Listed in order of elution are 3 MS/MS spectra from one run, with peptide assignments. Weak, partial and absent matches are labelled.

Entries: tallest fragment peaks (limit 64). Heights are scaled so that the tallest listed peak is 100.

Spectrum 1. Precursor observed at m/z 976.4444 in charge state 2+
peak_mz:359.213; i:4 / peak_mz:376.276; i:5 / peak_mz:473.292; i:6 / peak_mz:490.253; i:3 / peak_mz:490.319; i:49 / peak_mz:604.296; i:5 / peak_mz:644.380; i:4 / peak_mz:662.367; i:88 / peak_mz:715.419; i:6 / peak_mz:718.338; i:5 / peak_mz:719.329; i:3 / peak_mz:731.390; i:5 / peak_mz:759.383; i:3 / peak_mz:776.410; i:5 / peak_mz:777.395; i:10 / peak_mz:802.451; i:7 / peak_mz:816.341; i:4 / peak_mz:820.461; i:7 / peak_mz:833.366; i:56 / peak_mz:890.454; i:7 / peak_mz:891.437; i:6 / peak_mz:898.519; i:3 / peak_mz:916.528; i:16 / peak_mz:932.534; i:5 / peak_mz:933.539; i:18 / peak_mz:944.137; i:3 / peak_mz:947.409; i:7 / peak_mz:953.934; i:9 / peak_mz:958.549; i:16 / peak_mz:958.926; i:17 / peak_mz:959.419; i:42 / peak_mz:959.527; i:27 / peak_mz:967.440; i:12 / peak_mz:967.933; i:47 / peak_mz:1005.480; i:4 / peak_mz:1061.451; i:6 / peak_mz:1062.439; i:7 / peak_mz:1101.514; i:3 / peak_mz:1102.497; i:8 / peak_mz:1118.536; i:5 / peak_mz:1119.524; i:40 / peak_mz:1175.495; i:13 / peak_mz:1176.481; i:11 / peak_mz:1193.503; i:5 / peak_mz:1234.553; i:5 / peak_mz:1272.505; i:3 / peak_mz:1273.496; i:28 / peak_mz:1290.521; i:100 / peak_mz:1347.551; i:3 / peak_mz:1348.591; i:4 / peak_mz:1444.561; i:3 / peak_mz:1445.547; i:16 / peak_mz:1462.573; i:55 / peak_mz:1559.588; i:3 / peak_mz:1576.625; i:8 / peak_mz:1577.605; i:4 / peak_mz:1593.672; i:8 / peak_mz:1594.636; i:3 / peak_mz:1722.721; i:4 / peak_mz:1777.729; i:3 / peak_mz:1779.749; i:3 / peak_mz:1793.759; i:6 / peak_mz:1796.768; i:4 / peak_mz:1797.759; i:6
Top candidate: [TMT6plex]-EMNNDNNNN[Deamidated]GDNK[TMT6plex] - confident, 98%
Error: -0.0 ppm | Explained intensity: 70% | Bond coverage: 12 of 12 | Species: Plasmodium falciparum | Observed mass: 1950.874 Da | Stretches of unproven order: none
Fragment assignments:
peak_mz:359.213; i:4; assignment:b1 / peak_mz:376.276; i:5; assignment:y1 / peak_mz:473.292; i:6; assignment:y2-NH3 / peak_mz:490.253; i:3; assignment:b2 / peak_mz:490.319; i:49; assignment:y2 / peak_mz:604.296; i:5; assignment:b3 / peak_mz:644.380; i:4; assignment:none / peak_mz:662.367; i:88; assignment:y4 / peak_mz:715.419; i:6; assignment:none / peak_mz:718.338; i:5; assignment:b4 / peak_mz:719.329; i:3; assignment:none / peak_mz:731.390; i:5; assignment:none / peak_mz:759.383; i:3; assignment:y5-H2O / peak_mz:776.410; i:5; assignment:none / peak_mz:777.395; i:10; assignment:y5 / peak_mz:802.451; i:7; assignment:none / peak_mz:816.341; i:4; assignment:b5-NH3 / peak_mz:820.461; i:7; assignment:none / peak_mz:833.366; i:56; assignment:b5 / peak_mz:890.454; i:7; assignment:none / peak_mz:891.437; i:6; assignment:y6 / peak_mz:898.519; i:3; assignment:none / peak_mz:916.528; i:16; assignment:none / peak_mz:932.534; i:5; assignment:none / peak_mz:933.539; i:18; assignment:none / peak_mz:944.137; i:3; assignment:none / peak_mz:947.409; i:7; assignment:b6 / peak_mz:953.934; i:9; assignment:none / peak_mz:958.549; i:16; assignment:none / peak_mz:958.926; i:17; assignment:none / peak_mz:959.419; i:42; assignment:none / peak_mz:959.527; i:27; assignment:none / peak_mz:967.440; i:12; assignment:precursor-H2O^2 / peak_mz:967.933; i:47; assignment:precursor-NH3^2 / peak_mz:1005.480; i:4; assignment:y7 / peak_mz:1061.451; i:6; assignment:b7 / peak_mz:1062.439; i:7; assignment:none / peak_mz:1101.514; i:3; assignment:y8-H2O / peak_mz:1102.497; i:8; assignment:y8-NH3 / peak_mz:1118.536; i:5; assignment:none / peak_mz:1119.524; i:40; assignment:y8 / peak_mz:1175.495; i:13; assignment:b8 / peak_mz:1176.481; i:11; assignment:none / peak_mz:1193.503; i:5; assignment:none / peak_mz:1234.553; i:5; assignment:y9 / peak_mz:1272.505; i:3; assignment:b9-H2O / peak_mz:1273.496; i:28; assignment:b9-NH3 / peak_mz:1290.521; i:100; assignment:b9 / peak_mz:1347.551; i:3; assignment:b10 / peak_mz:1348.591; i:4; assignment:y10 / peak_mz:1444.561; i:3; assignment:b11-H2O / peak_mz:1445.547; i:16; assignment:b11-NH3 / peak_mz:1462.573; i:55; assignment:b11 / peak_mz:1559.588; i:3; assignment:b12-NH3 / peak_mz:1576.625; i:8; assignment:b12 / peak_mz:1577.605; i:4; assignment:none / peak_mz:1593.672; i:8; assignment:y12 / peak_mz:1594.636; i:3; assignment:none / peak_mz:1722.721; i:4; assignment:none / peak_mz:1777.729; i:3; assignment:none / peak_mz:1779.749; i:3; assignment:none / peak_mz:1793.759; i:6; assignment:none / peak_mz:1796.768; i:4; assignment:none / peak_mz:1797.759; i:6; assignment:none

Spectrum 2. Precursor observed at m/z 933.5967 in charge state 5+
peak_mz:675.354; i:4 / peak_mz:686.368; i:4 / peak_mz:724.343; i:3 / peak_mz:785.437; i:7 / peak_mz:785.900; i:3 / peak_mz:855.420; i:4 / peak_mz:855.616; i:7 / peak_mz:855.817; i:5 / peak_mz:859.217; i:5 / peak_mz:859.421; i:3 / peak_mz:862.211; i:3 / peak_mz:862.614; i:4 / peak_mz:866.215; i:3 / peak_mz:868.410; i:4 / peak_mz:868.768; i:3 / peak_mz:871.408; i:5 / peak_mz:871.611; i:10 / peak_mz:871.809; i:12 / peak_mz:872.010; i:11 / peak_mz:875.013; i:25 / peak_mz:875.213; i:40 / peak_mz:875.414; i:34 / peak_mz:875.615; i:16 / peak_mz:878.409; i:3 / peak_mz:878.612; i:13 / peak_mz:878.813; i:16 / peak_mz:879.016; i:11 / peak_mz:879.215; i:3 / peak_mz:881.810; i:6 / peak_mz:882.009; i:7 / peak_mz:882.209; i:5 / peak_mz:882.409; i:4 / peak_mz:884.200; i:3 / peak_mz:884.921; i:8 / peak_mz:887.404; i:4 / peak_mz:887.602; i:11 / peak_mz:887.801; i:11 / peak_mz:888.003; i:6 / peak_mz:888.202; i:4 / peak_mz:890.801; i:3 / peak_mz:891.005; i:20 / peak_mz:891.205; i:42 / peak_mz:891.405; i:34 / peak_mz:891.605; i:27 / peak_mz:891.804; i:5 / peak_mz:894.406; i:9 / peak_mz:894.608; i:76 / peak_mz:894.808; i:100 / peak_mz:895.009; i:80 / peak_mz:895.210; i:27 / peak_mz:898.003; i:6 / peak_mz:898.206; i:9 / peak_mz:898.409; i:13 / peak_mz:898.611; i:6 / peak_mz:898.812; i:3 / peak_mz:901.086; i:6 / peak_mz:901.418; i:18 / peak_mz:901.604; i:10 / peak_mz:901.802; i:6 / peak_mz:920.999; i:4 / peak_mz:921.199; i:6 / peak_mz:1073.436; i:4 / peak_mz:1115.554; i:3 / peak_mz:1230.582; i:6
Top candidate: [TMT6plex]-ENVNVTNDDINIHS[Phospho]M[Oxidation]VSNHHS[Phospho]DHSDHS[Phospho]NK[TMT6plex]S[Phospho]EK[TMT6plex] - doubtful, 10%; [TMT6plex]-ENVNVTNDDINIHSM[Oxidation]VS[Phospho]NHHS[Phospho]DHSDHS[Phospho]NK[TMT6plex]S[Phospho]EK[TMT6plex] - doubtful, 10%; [TMT6plex]-ENVNVTNDDINIHSM[Oxidation]VSNHHS[Phospho]DHS[Phospho]DHS[Phospho]NK[TMT6plex]S[Phospho]EK[TMT6plex] - doubtful, 10%; [TMT6plex]-ENVNVTNDDINIHS[Phospho]M[Oxidation]VS[Phospho]NHHSDHSDHS[Phospho]NK[TMT6plex]S[Phospho]EK[TMT6plex] - doubtful, 10%
Observed mass: 4662.947 Da
Fragment assignments, taking the likeliest candidate:
peak_mz:675.354; i:4; assignment:y7-H3PO4^2 / peak_mz:686.368; i:4; assignment:b4 / peak_mz:724.343; i:3; assignment:y7^2 / peak_mz:785.437; i:7; assignment:b5 / peak_mz:785.900; i:3; assignment:none / peak_mz:855.420; i:4; assignment:none / peak_mz:855.616; i:7; assignment:none / peak_mz:855.817; i:5; assignment:none / peak_mz:859.217; i:5; assignment:none / peak_mz:859.421; i:3; assignment:none / peak_mz:862.211; i:3; assignment:none / peak_mz:862.614; i:4; assignment:none / peak_mz:866.215; i:3; assignment:none / peak_mz:868.410; i:4; assignment:none / peak_mz:868.768; i:3; assignment:none / peak_mz:871.408; i:5; assignment:none / peak_mz:871.611; i:10; assignment:none / peak_mz:871.809; i:12; assignment:none / peak_mz:872.010; i:11; assignment:none / peak_mz:875.013; i:25; assignment:none / peak_mz:875.213; i:40; assignment:none / peak_mz:875.414; i:34; assignment:none / peak_mz:875.615; i:16; assignment:none / peak_mz:878.409; i:3; assignment:none / peak_mz:878.612; i:13; assignment:none / peak_mz:878.813; i:16; assignment:none / peak_mz:879.016; i:11; assignment:none / peak_mz:879.215; i:3; assignment:none / peak_mz:881.810; i:6; assignment:none / peak_mz:882.009; i:7; assignment:none / peak_mz:882.209; i:5; assignment:none / peak_mz:882.409; i:4; assignment:none / peak_mz:884.200; i:3; assignment:none / peak_mz:884.921; i:8; assignment:none / peak_mz:887.404; i:4; assignment:none / peak_mz:887.602; i:11; assignment:none / peak_mz:887.801; i:11; assignment:none / peak_mz:888.003; i:6; assignment:none / peak_mz:888.202; i:4; assignment:none / peak_mz:890.801; i:3; assignment:none / peak_mz:891.005; i:20; assignment:none / peak_mz:891.205; i:42; assignment:none / peak_mz:891.405; i:34; assignment:none / peak_mz:891.605; i:27; assignment:none / peak_mz:891.804; i:5; assignment:none / peak_mz:894.406; i:9; assignment:none / peak_mz:894.608; i:76; assignment:none / peak_mz:894.808; i:100; assignment:none / peak_mz:895.009; i:80; assignment:none / peak_mz:895.210; i:27; assignment:none / peak_mz:898.003; i:6; assignment:none / peak_mz:898.206; i:9; assignment:none / peak_mz:898.409; i:13; assignment:none / peak_mz:898.611; i:6; assignment:none / peak_mz:898.812; i:3; assignment:none / peak_mz:901.086; i:6; assignment:none / peak_mz:901.418; i:18; assignment:none / peak_mz:901.604; i:10; assignment:none / peak_mz:901.802; i:6; assignment:none / peak_mz:920.999; i:4; assignment:none / peak_mz:921.199; i:6; assignment:none / peak_mz:1073.436; i:4; assignment:none / peak_mz:1115.554; i:3; assignment:b8 / peak_mz:1230.582; i:6; assignment:b9

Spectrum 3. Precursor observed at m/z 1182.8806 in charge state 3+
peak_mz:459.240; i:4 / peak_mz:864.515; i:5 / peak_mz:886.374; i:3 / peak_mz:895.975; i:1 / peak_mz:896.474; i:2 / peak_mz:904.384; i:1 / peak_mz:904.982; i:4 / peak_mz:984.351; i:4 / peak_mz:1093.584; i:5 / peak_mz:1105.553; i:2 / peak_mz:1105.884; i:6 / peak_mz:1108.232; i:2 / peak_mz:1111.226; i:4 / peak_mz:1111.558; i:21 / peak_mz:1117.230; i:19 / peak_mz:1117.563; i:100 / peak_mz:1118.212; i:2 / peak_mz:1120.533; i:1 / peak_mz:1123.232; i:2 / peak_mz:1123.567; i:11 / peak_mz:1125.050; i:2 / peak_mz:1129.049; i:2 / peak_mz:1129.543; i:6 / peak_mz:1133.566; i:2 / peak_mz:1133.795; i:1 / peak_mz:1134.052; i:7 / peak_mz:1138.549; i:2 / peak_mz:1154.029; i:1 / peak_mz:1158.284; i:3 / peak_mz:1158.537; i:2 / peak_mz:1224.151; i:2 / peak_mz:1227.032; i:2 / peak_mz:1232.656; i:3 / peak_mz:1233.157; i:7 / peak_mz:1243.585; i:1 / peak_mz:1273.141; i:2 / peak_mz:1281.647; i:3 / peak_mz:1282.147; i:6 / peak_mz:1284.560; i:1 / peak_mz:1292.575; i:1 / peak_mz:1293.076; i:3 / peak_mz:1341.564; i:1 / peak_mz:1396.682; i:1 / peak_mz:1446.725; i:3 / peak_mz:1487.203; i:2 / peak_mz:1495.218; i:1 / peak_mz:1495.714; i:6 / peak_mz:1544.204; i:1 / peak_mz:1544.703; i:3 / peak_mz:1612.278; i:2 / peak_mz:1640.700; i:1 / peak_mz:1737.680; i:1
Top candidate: [TMT6plex]-NDS[Phospho]ENDS[Phospho]K[TMT6plex]NDK[TMT6plex]ENDNDFNINK[TMT6plex] as its M+1 isotope - fairly confident, 90%
Explained intensity: 25% | Bond coverage: 5 of 20 | Species: Plasmodium falciparum | Observed mass: 3545.620 Da (M+1 peak) | Stretches of unproven order: N1-D2, S3-D6, S7-D10, K11-D14, N15-D16, F17-K21
Fragment assignments:
peak_mz:459.240; i:4; assignment:b2 / peak_mz:864.515; i:5; assignment:y5 / peak_mz:886.374; i:3; assignment:b6-H3PO4 / peak_mz:895.975; i:1; assignment:y11-H2O^2 / peak_mz:896.474; i:2; assignment:y11-NH3^2 / peak_mz:904.384; i:1; assignment:none / peak_mz:904.982; i:4; assignment:y11^2 / peak_mz:984.351; i:4; assignment:b6 / peak_mz:1093.584; i:5; assignment:y7 / peak_mz:1105.553; i:2; assignment:none / peak_mz:1105.884; i:6; assignment:none / peak_mz:1108.232; i:2; assignment:none / peak_mz:1111.226; i:4; assignment:none / peak_mz:1111.558; i:21; assignment:none / peak_mz:1117.230; i:19; assignment:none / peak_mz:1117.563; i:100; assignment:none / peak_mz:1118.212; i:2; assignment:none / peak_mz:1120.533; i:1; assignment:b13-H3PO4^2 / peak_mz:1123.232; i:2; assignment:none / peak_mz:1123.567; i:11; assignment:none / peak_mz:1125.050; i:2; assignment:none / peak_mz:1129.049; i:2; assignment:none / peak_mz:1129.543; i:6; assignment:none / peak_mz:1133.566; i:2; assignment:none / peak_mz:1133.795; i:1; assignment:none / peak_mz:1134.052; i:7; assignment:none / peak_mz:1138.549; i:2; assignment:none / peak_mz:1154.029; i:1; assignment:none / peak_mz:1158.284; i:3; assignment:none / peak_mz:1158.537; i:2; assignment:none / peak_mz:1224.151; i:2; assignment:none / peak_mz:1227.032; i:2; assignment:b14^2 / peak_mz:1232.656; i:3; assignment:y15-H3PO4^2 / peak_mz:1233.157; i:7; assignment:y15-H3PO4^2 iso1 / peak_mz:1243.585; i:1; assignment:none / peak_mz:1273.141; i:2; assignment:y15-NH3^2 / peak_mz:1281.647; i:3; assignment:y15^2 / peak_mz:1282.147; i:6; assignment:y15^2 iso1 / peak_mz:1284.560; i:1; assignment:none / peak_mz:1292.575; i:1; assignment:b16-H3PO4^2 / peak_mz:1293.076; i:3; assignment:b16-H3PO4^2 iso1 / peak_mz:1341.564; i:1; assignment:b16^2 / peak_mz:1396.682; i:1; assignment:none / peak_mz:1446.725; i:3; assignment:none / peak_mz:1487.203; i:2; assignment:none / peak_mz:1495.218; i:1; assignment:y19-H3PO4^2 / peak_mz:1495.714; i:6; assignment:y19-H3PO4^2 iso1 / peak_mz:1544.204; i:1; assignment:y19^2 / peak_mz:1544.703; i:3; assignment:y19^2 iso1 / peak_mz:1612.278; i:2; assignment:none / peak_mz:1640.700; i:1; assignment:none / peak_mz:1737.680; i:1; assignment:b10

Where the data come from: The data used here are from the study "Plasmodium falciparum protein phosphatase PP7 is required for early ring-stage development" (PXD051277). Organism of origin: Plasmodium falciparum 3D7. The study examines the role of the calcium-dependent phosphatase PP7 in asexual blood-stage Plasmodium falciparum using a rapamycin-inducible DiCre gene disruption line. Schizonts from vehicle (DMSO) and rapamycin-treated PP7-HA:loxP parasites (five replicates each) were pooled into one TMT10plex set for phosphoproteomics, so each run mixes both conditions. The sample: strain: 3D7 DiCre PP7-HA:loxP; material: schizonts (saponin-lysed parasite pellet); medium: RPMI 1640 with Albumax II in human erythrocytes; extract: SMOAC phosphopeptide enrichment, basic reversed-phase fractionation; tmt channels: vehicle (DMSO) vs rapamycin-induced PP7 disruption, 5 each; fraction: fraction 4. For digestion, trypsin was used. Instrument used: Orbitrap Eclipse. Fragmentation used: CID.